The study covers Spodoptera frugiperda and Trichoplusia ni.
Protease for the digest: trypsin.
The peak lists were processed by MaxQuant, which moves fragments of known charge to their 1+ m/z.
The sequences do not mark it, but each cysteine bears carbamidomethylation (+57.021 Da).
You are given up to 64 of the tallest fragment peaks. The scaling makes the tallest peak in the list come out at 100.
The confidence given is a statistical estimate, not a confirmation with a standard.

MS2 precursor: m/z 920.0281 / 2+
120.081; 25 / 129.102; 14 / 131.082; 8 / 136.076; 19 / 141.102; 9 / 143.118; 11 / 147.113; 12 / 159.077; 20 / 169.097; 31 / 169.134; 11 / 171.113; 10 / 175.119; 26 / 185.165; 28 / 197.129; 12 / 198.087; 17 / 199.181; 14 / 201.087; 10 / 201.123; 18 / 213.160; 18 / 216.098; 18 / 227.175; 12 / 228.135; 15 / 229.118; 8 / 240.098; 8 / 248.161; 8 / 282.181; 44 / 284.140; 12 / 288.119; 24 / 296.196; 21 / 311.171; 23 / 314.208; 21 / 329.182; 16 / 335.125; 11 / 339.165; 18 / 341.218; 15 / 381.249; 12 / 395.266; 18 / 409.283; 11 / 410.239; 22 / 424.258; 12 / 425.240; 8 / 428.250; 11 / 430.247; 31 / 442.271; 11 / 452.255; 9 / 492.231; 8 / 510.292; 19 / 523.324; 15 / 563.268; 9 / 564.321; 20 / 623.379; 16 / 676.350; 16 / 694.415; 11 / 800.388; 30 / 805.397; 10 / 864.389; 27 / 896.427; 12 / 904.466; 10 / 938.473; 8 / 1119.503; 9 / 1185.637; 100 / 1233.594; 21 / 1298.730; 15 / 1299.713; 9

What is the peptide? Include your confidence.
  LVQSLLPAIVELAEDTK	99%

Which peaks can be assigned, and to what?
147.11 [y_1] | 248.16 [y_2] | 492.23 [y_4] | 563.27 [y_5] | 676.35 [y_6] | 805.40 [y_7] | 904.47 [y_8] | 1185.64 [y_11] | 1298.73 [y_12] | 213.16 [b_2] | 341.22 [b_3] | 428.25 [b_4] | 129.10 [y_1-18] | 410.24 [b_4-18] | 523.32 [b_5-18] | 185.17 [a_2] | 282.18 [internal LPA] | 296.20 [internal SLL-18] | 311.17 [internal QSL-18] | 314.21 [internal SLL] | 329.18 [internal QSL] | 381.25 [internal PAIV] | 395.27 [internal LLPA] | 510.29 [internal PAIVE] | 623.38 [internal PAIVEL]